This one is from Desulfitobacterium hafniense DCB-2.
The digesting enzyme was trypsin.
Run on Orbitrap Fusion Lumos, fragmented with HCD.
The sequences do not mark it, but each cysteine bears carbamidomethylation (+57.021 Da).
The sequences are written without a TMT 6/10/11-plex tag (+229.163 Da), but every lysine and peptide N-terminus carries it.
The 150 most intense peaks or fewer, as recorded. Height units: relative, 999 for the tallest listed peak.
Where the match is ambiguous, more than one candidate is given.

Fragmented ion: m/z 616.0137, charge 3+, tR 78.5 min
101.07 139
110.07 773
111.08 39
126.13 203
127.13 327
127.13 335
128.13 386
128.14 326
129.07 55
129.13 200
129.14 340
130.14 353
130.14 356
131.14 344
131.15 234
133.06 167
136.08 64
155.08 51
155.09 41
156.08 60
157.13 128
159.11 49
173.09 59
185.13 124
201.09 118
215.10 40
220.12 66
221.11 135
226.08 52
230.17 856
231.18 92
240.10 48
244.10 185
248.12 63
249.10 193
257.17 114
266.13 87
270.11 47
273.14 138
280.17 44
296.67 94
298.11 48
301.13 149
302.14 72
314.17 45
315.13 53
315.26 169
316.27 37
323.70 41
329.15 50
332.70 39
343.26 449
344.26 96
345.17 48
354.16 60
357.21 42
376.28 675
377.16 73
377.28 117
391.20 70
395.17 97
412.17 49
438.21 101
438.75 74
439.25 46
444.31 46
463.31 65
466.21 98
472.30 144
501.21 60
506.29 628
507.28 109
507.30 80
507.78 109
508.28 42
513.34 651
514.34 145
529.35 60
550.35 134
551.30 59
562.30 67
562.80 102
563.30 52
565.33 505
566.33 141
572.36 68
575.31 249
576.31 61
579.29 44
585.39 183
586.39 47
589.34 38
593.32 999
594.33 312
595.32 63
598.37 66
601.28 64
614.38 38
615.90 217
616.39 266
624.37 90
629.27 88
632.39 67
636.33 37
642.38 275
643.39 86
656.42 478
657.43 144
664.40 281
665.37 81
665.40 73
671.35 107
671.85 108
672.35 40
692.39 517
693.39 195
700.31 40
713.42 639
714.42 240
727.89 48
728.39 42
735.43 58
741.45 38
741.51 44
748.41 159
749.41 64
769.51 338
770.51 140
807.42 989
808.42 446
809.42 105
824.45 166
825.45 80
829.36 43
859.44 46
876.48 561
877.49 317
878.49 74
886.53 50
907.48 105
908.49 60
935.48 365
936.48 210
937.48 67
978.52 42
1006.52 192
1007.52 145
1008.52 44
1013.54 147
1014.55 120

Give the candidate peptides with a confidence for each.
LELALHQM[Oxidation]DSSK
Chance of being right: 99%

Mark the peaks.
376.28 (y1+), 463.31 (y2+), 550.35 (y3+), 665.37 (y4+), 343.26 (b1+), 472.30 (b2+), 585.39 (b3+), 656.42 (b4+), 769.51 (b5+), 748.41 (y5-CH4SO+), 315.26 (a1+), 444.31 (a2+), 741.51 (a5+), 314.17 (ELA internal), 101.07 (immonium Q), 110.07 (immonium H), 230.17 (cleaved tag), 126.13 (reporter ion), 127.13 (reporter ion), 127.13 (reporter ion), 128.13 (reporter ion), 128.14 (reporter ion), 129.13 (reporter ion), 129.14 (reporter ion), 130.14 (reporter ion), 130.14 (reporter ion), 131.14 (reporter ion), 131.15 (reporter ion), 111.08 (immonium H 13C), 231.18 (cleaved tag 13C), 316.27 (a1+ 13C), 344.26 (b1+ 13C), 377.28 (y1+ 13C), 586.39 (b3+ 13C), 657.43 (b4+ 13C), 749.41 (y5-CH4SO+ 13C), 770.51 (b5+ 13C)

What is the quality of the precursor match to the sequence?
The calculated m/z comes out at 616.0097, for an error of +6.5 ppm.

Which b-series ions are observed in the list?
b1, b2, b3, b4 and b5.

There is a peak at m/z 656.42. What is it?
The peak at m/z 656.42 comes from b4+, that is, the first 4 residues (LELA), charge 1+.

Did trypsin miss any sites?
None were missed.